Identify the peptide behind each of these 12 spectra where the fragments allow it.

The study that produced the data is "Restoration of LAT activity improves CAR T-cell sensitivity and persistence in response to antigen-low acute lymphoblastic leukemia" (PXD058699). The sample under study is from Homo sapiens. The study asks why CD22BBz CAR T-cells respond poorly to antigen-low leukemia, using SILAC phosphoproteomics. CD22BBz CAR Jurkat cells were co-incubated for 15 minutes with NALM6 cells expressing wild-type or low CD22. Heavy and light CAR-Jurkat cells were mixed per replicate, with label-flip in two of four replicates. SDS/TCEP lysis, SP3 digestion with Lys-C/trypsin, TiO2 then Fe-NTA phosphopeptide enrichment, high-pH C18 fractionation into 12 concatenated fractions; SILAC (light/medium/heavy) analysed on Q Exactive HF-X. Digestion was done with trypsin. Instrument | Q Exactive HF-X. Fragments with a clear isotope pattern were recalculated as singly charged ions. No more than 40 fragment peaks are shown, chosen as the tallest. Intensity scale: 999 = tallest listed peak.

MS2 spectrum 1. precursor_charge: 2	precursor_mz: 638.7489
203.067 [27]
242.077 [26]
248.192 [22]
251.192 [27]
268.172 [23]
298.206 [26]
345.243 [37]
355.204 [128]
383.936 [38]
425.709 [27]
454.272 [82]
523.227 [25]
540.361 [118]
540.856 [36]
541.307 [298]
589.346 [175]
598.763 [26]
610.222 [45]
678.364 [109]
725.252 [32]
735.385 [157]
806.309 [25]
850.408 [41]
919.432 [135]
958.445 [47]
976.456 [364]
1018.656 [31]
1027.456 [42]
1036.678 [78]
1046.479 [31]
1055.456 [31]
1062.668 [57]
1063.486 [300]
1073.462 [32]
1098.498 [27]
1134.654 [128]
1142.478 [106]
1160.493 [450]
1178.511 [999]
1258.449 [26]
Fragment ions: 268.172 [y2+], 355.204 [y3+], 454.272 [y4+], 541.307 [y5+], 678.364 [y6+], 735.385 [y7+], 850.408 [y8+], 425.709 [y8++], 203.067 [b2+], 919.432 [y9-H3PO4+], 976.456 [y10-H3PO4+], 1063.486 [y11-H3PO4+], 242.077 [b3-H2O+], 725.252 [b8-H3PO4+]
Proposed peptides:
* DSGS(ph)DGHSVSSR(+6) (0.98)
Mods: phosphorylation on S4 and a heavy SILAC label on R12
Molecular formula: C38[13C]6H72N17O25P
Bond coverage: 8 of 11
Protein: FK506-binding protein 15 (FKBP15, Q5T1M5)
Organism: Homo sapiens
Observed mass: 1275.483 Da
Stretches of unproven order: D1-S2, G3-S4, S11-R12

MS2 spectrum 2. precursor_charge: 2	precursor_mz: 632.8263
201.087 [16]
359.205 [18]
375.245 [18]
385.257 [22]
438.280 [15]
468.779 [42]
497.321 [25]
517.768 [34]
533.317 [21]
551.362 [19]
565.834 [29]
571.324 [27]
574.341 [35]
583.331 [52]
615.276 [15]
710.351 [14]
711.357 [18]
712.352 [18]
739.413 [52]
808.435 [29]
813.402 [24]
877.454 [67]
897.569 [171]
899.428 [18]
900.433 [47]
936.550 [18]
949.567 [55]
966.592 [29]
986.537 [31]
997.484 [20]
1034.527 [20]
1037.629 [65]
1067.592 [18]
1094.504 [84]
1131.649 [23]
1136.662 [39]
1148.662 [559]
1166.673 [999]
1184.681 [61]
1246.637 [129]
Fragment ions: 438.280 [y4+], 551.362 [y5+], 897.569 [y8+], 201.087 [b2+], 966.592 [y9-H3PO4+], 1037.629 [y10-H3PO4+], 986.537 [b10-H3PO4+]
Proposed peptides:
* EAS(ph)PSR(+6)LSVAR(+6) (0.90)
Mods: phosphorylation on S3, a heavy SILAC label on R6 and a heavy SILAC label on R11
Molecular formula: C36[13C]12H86N17O20P
Bond coverage: 4 of 10
Protein: CLIP-associating protein 2 (CLASP2, O75122)
Organism: Homo sapiens
Observed mass: 1263.638 Da
Stretches of unproven order: E1-A2, P4-R6, S8-R11

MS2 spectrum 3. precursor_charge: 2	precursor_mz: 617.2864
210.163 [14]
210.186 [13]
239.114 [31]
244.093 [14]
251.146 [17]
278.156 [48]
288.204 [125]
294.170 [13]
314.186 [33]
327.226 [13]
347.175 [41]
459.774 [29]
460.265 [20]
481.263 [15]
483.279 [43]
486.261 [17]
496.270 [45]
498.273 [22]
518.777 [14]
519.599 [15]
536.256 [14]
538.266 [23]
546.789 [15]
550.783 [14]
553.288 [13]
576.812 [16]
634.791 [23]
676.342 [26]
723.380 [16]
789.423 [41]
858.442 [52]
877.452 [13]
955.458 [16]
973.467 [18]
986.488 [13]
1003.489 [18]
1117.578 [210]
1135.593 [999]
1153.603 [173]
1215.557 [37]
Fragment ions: 676.342 [y6+], 789.423 [y7+], 278.156 [b2+], 251.146 [y2-NH3+], 858.442 [y8-H3PO4+], 973.467 [y9-H3PO4+], 347.175 [b3-H3PO4+], 460.265 [b4-H3PO4+], 955.458 [b9-H3PO4+]
Proposed peptides:
* R(+6)DS(ph)LGTYSSR(+6) (0.90)
Mods: a heavy SILAC label on R1, phosphorylation on S3 and a heavy SILAC label on R10
Molecular formula: C34[13C]12H77N16O21P
Bond coverage: 3 of 9
Protein: 182 kDa tankyrase-1-binding protein (TNKS1BP1, Q9C0C2)
Organism: Homo sapiens
Observed mass: 1232.558 Da
Stretches of unproven order: R1-D2, G5-R10

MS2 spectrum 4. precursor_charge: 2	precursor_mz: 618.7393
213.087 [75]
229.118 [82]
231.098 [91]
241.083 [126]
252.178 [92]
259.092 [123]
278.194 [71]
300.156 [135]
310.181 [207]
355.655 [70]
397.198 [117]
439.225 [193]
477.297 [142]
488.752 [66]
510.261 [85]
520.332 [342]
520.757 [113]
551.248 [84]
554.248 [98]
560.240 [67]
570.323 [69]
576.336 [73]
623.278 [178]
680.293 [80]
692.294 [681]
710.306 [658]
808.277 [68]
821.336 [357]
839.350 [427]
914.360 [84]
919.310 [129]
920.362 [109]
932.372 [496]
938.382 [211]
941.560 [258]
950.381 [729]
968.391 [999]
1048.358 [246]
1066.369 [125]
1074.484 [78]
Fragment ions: 310.181 [y2+], 439.225 [y3+], 554.248 [y4+], 808.277 [y6+], 1066.369 [y8+], 300.156 [b3+], 623.278 [y5-H3PO4+], 710.306 [y6-H3PO4+], 355.655 [y6-H3PO4++], 839.350 [y7-H3PO4+], 919.310 [y7-H2O+], 968.391 [y8-H3PO4+], 1048.358 [y8-H2O+], 229.118 [int. VE], 231.098 [int. EE-CO], 241.083 [int. EE-H2O], 259.092 [int. EE]
Proposed peptides:
* AVEESS(ph)DEER(+6) (0.90)
* AVEES(ph)SDEER(+6) (0.05)
Mods: phosphorylation on S6 and a heavy SILAC label on R10
Molecular formula: C38[13C]6H72N13O26P
Bond coverage: 6 of 9
Protein: HIRA-interacting protein 3 (HIRIP3, Q9BW71)
Organism: Homo sapiens
Observed mass: 1235.464 Da
Stretches of unproven order: A1-V2, S5-S6, E9-R10

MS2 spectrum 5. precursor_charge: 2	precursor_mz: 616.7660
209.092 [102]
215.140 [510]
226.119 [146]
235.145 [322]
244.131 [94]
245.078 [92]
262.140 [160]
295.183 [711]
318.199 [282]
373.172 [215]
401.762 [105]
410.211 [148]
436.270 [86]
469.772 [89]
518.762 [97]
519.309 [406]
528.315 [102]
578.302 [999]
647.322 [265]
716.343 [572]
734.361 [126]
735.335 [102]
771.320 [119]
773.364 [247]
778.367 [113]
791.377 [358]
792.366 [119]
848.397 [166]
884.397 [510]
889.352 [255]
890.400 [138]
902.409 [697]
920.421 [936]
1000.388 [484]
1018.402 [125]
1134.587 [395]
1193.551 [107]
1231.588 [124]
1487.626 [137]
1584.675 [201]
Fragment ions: 295.183 [y2+], 410.211 [y3+], 578.302 [y5+], 889.352 [y8+], 1018.402 [y9+], 215.140 [b2+], 647.322 [y6-H3PO4+], 734.361 [y7-H3PO4+], 791.377 [y8-H3PO4+], 920.421 [y9-H3PO4+], 1000.388 [y9-H2O+]
Proposed peptides:
* TIEGSS(ph)PADNR(+6) (0.95)
Mods: phosphorylation on S6 and a heavy SILAC label on R11
Molecular formula: C39[13C]6H76N15O23P
Bond coverage: 5 of 10
Protein: Phosphatidylinositol-3,5-bisphosphate 3-phosphatase MTMR6 (MTMR6, Q9Y217)
Organism: Homo sapiens
Observed mass: 1231.517 Da
Stretches of unproven order: T1-I2, G4-S6, P7-A8, N10-R11

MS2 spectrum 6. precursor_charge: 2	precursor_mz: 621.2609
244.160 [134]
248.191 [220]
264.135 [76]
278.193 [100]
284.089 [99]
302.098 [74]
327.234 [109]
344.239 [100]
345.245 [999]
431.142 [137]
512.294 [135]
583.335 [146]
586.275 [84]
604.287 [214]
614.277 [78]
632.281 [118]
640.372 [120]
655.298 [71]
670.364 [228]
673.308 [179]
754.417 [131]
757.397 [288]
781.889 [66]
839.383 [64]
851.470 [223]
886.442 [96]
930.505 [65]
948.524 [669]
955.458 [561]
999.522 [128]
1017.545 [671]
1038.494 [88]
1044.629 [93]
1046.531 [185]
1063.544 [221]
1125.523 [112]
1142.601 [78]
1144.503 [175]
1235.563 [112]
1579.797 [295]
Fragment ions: 278.193 [y2+], 512.294 [y4+], 583.335 [y5+], 670.364 [y6+], 757.397 [y7+], 886.442 [y8+], 955.458 [y9-H3PO4+]
Proposed peptides:
* STS(ph)ESSASFPR(+6) (0.75)
* S(ph)TSESSASFPR(+6) (0.15)
* ST(ph)SESSASFPR(+6) (0.10)
Protein: KICSTOR complex protein SZT2 (SZT2, Q5T011)
Organism: Homo sapiens
Observed mass: 1240.507 Da

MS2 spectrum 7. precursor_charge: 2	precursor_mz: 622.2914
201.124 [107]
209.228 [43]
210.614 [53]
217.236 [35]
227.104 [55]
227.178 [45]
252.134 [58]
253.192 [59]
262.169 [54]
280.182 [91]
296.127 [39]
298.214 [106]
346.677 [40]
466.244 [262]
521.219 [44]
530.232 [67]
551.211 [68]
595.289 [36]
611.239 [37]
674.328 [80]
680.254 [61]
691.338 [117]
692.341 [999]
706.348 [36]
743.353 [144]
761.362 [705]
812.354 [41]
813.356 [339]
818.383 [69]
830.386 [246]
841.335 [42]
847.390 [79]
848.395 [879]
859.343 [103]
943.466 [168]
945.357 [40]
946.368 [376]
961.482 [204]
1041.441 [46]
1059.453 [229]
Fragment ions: 280.182 [y2+], 466.244 [y4+], 595.289 [y5+], 692.341 [y6+], 346.677 [y6++], 859.343 [y7+], 946.368 [y8+], 1059.453 [y9+], 530.232 [y9++], 298.214 [b3+], 262.169 [y2-H2O+], 674.328 [y6-H2O+], 761.362 [y7-H3PO4+], 841.335 [y7-H2O+], 848.395 [y8-H3PO4+], 961.482 [y9-H3PO4+], 1041.441 [y9-H2O+], 201.124 [int. LS], 227.104 [int. PE], 227.178 [int. LL]
Proposed peptides:
* ALLSS(ph)PEGEEK(+4) (0.99)
Mods: phosphorylation on S5 and a SILAC label on K11
Molecular formula: C49H79[2H]4N12O23P
Bond coverage: 7 of 10
Protein: E3 ubiquitin-protein ligase MYCBP2 (MYCBP2, O75592)
Organism: Homo sapiens
Observed mass: 1242.568 Da
Stretches of unproven order: A1-L2, G8-E9, E10-K11

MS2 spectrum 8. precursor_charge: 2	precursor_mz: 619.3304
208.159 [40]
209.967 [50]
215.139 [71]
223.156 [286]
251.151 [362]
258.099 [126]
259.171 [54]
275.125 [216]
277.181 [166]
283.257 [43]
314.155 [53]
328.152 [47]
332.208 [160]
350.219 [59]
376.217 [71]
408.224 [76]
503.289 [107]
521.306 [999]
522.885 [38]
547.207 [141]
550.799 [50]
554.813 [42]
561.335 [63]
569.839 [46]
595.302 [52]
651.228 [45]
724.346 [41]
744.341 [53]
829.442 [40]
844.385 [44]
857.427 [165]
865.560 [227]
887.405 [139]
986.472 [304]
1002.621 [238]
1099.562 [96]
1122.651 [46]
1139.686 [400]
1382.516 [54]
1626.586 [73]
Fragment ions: 283.257 [y2+], 550.799 [y9++], 275.125 [b2+], 865.560 [y8-H3PO4+], 1002.621 [y9-H3PO4+], 328.152 [b3-H2O+], 744.341 [b7-H3PO4+], 857.427 [b8-H3PO4+]
Proposed peptides:
* HHAS(ph)ISELK(+4)K(+4) (0.80)
* HHASIS(ph)ELK(+4)K(+4) (0.10)
Protein: Protein 4.1 (EPB41, P11171)
Organism: Homo sapiens
Observed mass: 1236.646 Da

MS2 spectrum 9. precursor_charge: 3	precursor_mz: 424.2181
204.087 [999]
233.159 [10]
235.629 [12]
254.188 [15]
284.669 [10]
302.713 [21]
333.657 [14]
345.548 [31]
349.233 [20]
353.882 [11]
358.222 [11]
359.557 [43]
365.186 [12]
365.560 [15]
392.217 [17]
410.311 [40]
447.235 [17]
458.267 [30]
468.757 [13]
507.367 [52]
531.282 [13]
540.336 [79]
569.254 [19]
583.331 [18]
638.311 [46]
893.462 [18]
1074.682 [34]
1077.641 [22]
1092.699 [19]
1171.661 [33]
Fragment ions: 410.311 [y3+], 507.367 [y4+], 254.188 [y4++], 302.713 [y5++], 569.254 [b5-H3PO4+], 333.657 [b6-H3PO4++]
Proposed peptides:
* AR(+6)S(ph)VS(ph)PPPK(+4)R(+6) (0.70)
* anything else (0.30)
Observed mass: 1269.632 Da

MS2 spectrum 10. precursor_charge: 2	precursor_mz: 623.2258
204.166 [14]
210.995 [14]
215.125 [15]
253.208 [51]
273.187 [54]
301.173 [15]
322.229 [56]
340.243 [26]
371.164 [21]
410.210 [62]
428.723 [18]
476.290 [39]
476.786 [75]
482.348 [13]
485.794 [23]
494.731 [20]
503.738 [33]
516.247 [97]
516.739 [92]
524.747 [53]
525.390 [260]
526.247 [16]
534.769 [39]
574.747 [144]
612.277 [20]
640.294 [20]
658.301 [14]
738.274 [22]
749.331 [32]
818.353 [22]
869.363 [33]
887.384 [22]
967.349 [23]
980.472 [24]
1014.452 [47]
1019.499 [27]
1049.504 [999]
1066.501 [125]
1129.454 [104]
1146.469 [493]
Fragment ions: 410.210 [y3+], 612.277 [y5+], 749.331 [y6+], 818.353 [y7-H3PO4+], 980.472 [y8-H3PO4+], 738.274 [b6-H3PO4+], 967.349 [b8-H3PO4+]
Proposed peptides:
* S(ph)R(+6)S(ph)HSDNDR(+6) (0.85)
* anything else (0.15)
Mods: phosphorylation on S1, a heavy SILAC label on R2, phosphorylation on S3 and a heavy SILAC label on R9
Molecular formula: C27[13C]12H66N18O24P2
Bond coverage: 3 of 8
Protein: Serine/arginine-rich splicing factor 10 (SRSF10, O75494)
Organism: Homo sapiens
Observed mass: 1244.437 Da
Stretches of unproven order: S1-S3, S5-D6, N7-R9

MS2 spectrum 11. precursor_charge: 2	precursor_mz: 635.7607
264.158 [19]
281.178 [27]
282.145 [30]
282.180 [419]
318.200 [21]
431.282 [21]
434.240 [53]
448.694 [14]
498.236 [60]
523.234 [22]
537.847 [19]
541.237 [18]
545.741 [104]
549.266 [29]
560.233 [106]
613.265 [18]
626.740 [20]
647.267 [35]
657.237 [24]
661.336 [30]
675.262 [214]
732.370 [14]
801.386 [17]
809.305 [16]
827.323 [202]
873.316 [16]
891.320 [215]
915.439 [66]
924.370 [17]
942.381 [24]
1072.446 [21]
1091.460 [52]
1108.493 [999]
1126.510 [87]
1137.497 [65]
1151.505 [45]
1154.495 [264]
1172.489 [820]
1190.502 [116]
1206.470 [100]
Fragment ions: 318.200 [y2+], 431.282 [y3+], 661.336 [y5+], 732.370 [y6+], 801.386 [y7-H3PO4+], 915.439 [y8-H3PO4+]
Proposed peptides:
* QENS(ph)ADDLHR(+6) (0.90)
Mods: phosphorylation on S4 and a heavy SILAC label on R10
Molecular formula: C40[13C]6H74N17O23P
Bond coverage: 4 of 9
Protein: Protein DOP1B (DOP1B, Q9Y3R5)
Organism: Homo sapiens
Observed mass: 1269.507 Da
Stretches of unproven order: Q1-S4, H9-R10

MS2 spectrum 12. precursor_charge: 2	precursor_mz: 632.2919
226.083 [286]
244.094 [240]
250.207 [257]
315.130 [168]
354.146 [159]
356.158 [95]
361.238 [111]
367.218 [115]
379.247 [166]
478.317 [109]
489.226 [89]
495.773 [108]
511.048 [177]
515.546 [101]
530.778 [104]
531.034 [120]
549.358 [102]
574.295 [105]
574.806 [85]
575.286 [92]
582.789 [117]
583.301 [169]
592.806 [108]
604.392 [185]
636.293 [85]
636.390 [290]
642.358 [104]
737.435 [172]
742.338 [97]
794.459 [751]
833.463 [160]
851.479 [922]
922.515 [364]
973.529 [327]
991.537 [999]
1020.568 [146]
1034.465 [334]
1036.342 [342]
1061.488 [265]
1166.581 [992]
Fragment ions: 250.207 [y2+], 379.247 [y3+], 478.317 [y4+], 549.358 [y5+], 636.390 [y6+], 737.435 [y7+], 794.459 [y8+], 851.479 [y9+], 922.515 [y10+], 361.238 [y3-H2O+], 833.463 [y9-H2O+], 991.537 [y11-H3PO4+], 244.094 [b3-H3PO4+], 315.130 [b4-H3PO4+], 583.301 [precursor-H3PO4++]
Proposed peptides:
* SSS(ph)AGGTSAVEVK(+4) (0.55)
* S(ph)SSAGGTSAVEVK(+4) (0.25)
* SS(ph)SAGGTSAVEVK(+4) (0.20)
Protein: DNA-binding protein RFX7 (RFX7, Q2KHR2)
Organism: Homo sapiens
Observed mass: 1262.569 Da